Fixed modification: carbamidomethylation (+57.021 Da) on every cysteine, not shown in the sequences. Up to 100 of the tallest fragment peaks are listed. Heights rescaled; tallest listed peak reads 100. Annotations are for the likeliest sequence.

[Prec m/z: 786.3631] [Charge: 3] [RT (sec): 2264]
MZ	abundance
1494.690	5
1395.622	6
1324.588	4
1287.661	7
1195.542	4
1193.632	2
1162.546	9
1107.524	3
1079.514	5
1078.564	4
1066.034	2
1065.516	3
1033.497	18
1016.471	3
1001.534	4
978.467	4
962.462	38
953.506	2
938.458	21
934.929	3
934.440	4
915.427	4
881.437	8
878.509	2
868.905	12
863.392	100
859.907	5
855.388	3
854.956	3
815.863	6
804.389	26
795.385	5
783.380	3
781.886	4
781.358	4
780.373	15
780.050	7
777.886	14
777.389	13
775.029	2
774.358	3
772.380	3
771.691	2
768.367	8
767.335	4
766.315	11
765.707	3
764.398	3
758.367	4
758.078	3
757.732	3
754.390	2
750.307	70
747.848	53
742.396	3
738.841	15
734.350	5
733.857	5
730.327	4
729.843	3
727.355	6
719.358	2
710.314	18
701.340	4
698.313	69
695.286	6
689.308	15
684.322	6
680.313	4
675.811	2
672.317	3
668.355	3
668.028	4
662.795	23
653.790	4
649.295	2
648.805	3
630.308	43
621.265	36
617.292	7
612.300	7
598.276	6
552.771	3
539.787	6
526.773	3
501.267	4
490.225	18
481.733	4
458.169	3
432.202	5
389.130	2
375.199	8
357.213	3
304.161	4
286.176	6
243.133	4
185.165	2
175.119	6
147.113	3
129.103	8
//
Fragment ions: 175.119 = y1 +R | 304.161 = y2 +E | 375.199 = y3 +A | 490.225 = y4 +D | 621.265 = y5 +M | 750.307 = y6 +E | 863.392 = y7 +L | 432.202 = y7^2 | 962.462 = y8 +V | 481.733 = y8^2 | 1033.497 = y9 +A | 1162.546 = y10 +E | 710.314 = y12^2 +PC | 767.335 = y14^2 +GG | 815.863 = y15^2 +P | 357.213 = b3 +KLD | 501.267 = b5 +GS | 630.308 = b6 +E | 727.355 = b7 +P | 881.437 = b9 +PG | 938.458 = b10 +G | 1195.542 = b12 +PC | 598.276 = b12^2 | 1324.588 = b13 +E | 662.795 = b13^2 | 1395.622 = b14 +A | 698.313 = b14^2 | 1494.690 = b15 +V | 747.848 = b15^2 | 804.389 = b16^2 +L | 868.905 = b17^2 +E | 934.440 = b18^2 +M | 1016.471 = y9-NH3 | 855.388 = y16-H2O^2 | 612.300 = b6-H2O | 653.790 = b13-H2O^2 | 689.308 = b14-H2O^2 | 795.385 = b16-H2O^2 | 859.907 = b17-H2O^2 | 243.133 = int LE | 389.130 = int DGSE | 458.169 = int PCEA
Leading candidate: KLDGSEPPGGPCEAVLEMDAER (high)
Elemental formula: C97H157N27O37S2; Theoretical neutral mass: 2356.0675 Da; Cleavages seen: 17 of 21; Residues whose order the peaks leave open: K1-D3, G4-S5, P11-C12

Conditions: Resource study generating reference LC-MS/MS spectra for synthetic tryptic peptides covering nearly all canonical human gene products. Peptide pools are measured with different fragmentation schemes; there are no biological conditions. MS/MS fragmentation: HCD. The sample consists of synthetic peptides.